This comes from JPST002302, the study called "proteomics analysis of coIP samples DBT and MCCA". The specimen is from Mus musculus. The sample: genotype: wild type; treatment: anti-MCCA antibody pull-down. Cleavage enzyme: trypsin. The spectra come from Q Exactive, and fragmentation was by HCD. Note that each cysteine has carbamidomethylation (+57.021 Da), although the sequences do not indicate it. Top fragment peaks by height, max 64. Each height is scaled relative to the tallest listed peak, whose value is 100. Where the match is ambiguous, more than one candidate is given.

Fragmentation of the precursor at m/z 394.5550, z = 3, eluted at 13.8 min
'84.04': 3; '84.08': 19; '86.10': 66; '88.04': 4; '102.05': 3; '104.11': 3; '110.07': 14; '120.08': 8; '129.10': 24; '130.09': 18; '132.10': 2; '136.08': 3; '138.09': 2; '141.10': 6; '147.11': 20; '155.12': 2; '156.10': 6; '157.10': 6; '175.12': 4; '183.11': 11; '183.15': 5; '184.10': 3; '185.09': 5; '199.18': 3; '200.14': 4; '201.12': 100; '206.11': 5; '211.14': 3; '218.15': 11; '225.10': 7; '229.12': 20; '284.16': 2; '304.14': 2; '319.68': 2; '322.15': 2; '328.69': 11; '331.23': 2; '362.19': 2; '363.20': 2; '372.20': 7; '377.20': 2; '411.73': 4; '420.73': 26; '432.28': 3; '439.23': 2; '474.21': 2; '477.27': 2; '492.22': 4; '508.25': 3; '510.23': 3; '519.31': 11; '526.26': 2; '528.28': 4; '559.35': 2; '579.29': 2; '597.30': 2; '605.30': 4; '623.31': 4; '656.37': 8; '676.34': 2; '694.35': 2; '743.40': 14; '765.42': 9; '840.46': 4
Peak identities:
a2	201.12
L/I immonium	86.10
y8++	420.73
y1-H2O	129.10
y1	147.11
b2	229.12
K-NH3 immonium	84.08
y1-NH3	130.09
y7	743.40
H immonium	110.07
y2	218.15
y6++	328.69
y5	519.31
y6	656.37
y7++	372.20
int. SH	225.10
int. PS-CO	157.10
int. PS	185.09
int. LP-CO	183.15
y8-H2O++	411.73
a1	88.04
y8	840.46
int. PSHSTI	623.31
y2-H2O	200.14
int. PSHST	510.23
y4	432.28
int. LP	211.14
y6-H2O++	319.68
y9++	477.27
y7-H2O++	363.20
int. PSH-H2O	304.14
int. HSTI	439.23
y3	331.23
int. PSH	322.15
Suggested sequence: DLLPSHSTIAK (confidence 99%)
Calculated monoisotopic mass: 1180.6452 Da
Precursor mass error: -1.7 ppm
Explained intensity: 79%
Cleavages seen: 9 of 10
Protein match: Methylcrotonoyl-CoA carboxylase subunit alpha, mitochondrial (Mccc1, Q99MR8)
Position in protein: 491-501
Taxon: Mus musculus
Neutral mass: 1180.643 Da
Order not shown by the fragments: D1-L2